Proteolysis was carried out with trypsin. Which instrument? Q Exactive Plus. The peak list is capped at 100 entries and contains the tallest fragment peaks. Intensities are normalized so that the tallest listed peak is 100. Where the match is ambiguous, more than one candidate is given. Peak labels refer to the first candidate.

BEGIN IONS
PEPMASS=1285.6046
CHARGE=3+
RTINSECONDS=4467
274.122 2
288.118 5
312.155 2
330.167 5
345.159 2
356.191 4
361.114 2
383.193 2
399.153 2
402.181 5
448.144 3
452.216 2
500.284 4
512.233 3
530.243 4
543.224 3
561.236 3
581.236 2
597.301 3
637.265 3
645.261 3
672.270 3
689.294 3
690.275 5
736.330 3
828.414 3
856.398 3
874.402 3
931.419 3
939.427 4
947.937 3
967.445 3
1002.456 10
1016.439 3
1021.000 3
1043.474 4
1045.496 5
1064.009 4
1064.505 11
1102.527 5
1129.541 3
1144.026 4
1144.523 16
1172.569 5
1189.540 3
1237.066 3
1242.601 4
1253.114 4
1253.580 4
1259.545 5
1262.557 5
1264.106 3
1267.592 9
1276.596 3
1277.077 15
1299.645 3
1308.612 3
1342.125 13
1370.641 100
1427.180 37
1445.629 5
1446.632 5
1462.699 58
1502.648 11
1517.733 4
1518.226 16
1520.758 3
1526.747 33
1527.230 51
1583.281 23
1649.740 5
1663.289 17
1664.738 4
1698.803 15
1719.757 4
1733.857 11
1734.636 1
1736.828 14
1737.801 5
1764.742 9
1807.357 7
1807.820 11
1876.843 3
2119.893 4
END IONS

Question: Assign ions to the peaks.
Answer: 274.122 = internal C[Carbamidomethyl]L | 288.118 = internal SEA | 312.155 = b3-18 | 330.167 = b3 | 345.159 = internal AC[Carbamidomethyl]L | 402.181 = internal C[Carbamidomethyl]LQ | 500.284 = y4 | 512.233 = b5-18 | 530.243 = b5 | 597.301 = y5-17 | 672.270 = b6-18 | 690.275 = b6 | 874.402 = y7-17 | 931.419 = b8 | 1002.456 = b9 | 1045.496 = y9 | 1064.009 = y18^2+ | 1102.527 = y10 | 1144.026 = y19^2+ | 1172.569 = b11 | 1237.066 = y20^2+ | 1262.557 = y11 | 1276.596 = y21-18^2+ | 1277.077 = y21-17^2+ | 1342.125 = y22^2+ | 1370.641 = y23^2+ | 1427.180 = y24^2+ | 1462.699 = y25^2+ | 1517.733 = y26-18^2+ | 1518.226 = y26-17^2+ | 1526.747 = y26^2+ | 1583.281 = y27^2+ | 1663.289 = y28^2+ | 1698.803 = y29^2+ | 1719.757 = y15-17 | 1736.828 = y15

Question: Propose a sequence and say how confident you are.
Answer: LESEAC[Carbamidomethyl]LQALGIPWC[Carbamidomethyl]SFRPTYIC[Carbamidomethyl]GPGNYNPVER
Confidence: confident
Other contenders: -

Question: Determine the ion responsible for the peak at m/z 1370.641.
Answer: m/z 1370.641 is labelled y23^2+, which refers to the last 23 residues (GIPWCSFRPTYICGPGNYNPVER), charge 2+.

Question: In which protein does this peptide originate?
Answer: NAD-dependent epimerase/dehydratase domain-containing protein (PTTT1_LOCUS32339, A0A8J9S9U8), residues 158 to 190.